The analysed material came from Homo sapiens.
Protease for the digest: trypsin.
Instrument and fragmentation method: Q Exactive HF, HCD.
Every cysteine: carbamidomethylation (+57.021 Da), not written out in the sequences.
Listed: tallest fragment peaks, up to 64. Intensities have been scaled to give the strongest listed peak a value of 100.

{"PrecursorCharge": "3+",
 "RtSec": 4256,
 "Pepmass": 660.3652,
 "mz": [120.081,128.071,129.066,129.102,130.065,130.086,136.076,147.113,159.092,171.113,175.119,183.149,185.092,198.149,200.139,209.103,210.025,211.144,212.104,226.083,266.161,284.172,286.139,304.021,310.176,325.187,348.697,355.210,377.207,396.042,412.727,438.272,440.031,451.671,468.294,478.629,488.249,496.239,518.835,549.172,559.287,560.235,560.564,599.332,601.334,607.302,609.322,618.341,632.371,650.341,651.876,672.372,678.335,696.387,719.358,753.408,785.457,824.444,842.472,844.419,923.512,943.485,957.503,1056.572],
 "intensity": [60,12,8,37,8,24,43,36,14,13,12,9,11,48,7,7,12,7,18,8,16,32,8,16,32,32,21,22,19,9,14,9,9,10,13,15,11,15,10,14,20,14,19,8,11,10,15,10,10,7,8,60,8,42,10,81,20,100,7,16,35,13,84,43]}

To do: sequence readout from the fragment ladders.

Taking the precursor at m/z 660.3652 with its charge of 3+, we get a neutral mass of 1978.074 Da.

In the y series, reading runs from the C-terminus and begins at water plus a proton (19.018):
y1 147.113: +128.095 = K
y2 284.172: +137.059 = H
y3 355.210: +71.038 = A
y4 468.294: +113.084 = L/I
y5 599.332: +131.038 = M
y6 696.387: +97.055 = P
y7 753.408: +57.021 = G
y8 824.444: +71.036 = A
y9 923.512: +99.068 = V
MH+ minus the last y ion: 1055.57 = a gap (residues unknown)

For the b series, read from the N-terminus and start from a proton (1.007):
b2 211.144: +210.137 = tentatively L/I + P, order unknown
b3 325.187: +114.043 = N
b4 438.272: +113.085 = L/I
b5 601.334: +163.062 = Y
b6 672.372: +71.038 = A
b7 785.457: +113.085 = L/I
b8 842.472: +57.015 = G
b9 957.503: +115.031 = D
b10 1056.572: +99.069 = V

What the steps support is <gap 210.137>NLYALGDVVAGPMLAHK; they leave the rest open. Leu and Ile weigh the same, so both are written L.

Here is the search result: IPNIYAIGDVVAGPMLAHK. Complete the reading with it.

The gap of 210.137 is IP, calculated 210.137.
Total: 1978.071 Da calculated, 1978.074 Da from the precursor.

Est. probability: 95%
Peak assignments: 824.444 is y8, 957.503 is b9, 753.408 is y7, 672.372 is b6, 136.076 is immonium Y, 1056.572 is b10, 696.387 is y6, 129.102 is y1-H2O, 147.113 is y1, 923.512 is y9, 325.187 is b3, 284.172 is y2, 130.086 is y1-NH3, 355.210 is y3, 348.697 is y6^2, 559.287 is int PNIYA, 785.457 is b7, 377.207 is y7^2, 212.104 is int PN, 266.161 is y2-H2O, 412.727 is y8^2, 171.113 is int IG, 468.294 is y4, 488.249 is int PNIY, 601.334 is b5, 438.272 is b4, 183.149 is a2, 599.332 is y5, 286.139 is int IGD, 129.066 is int AG, 209.103 is int AH, 842.472 is b8, 211.144 is b2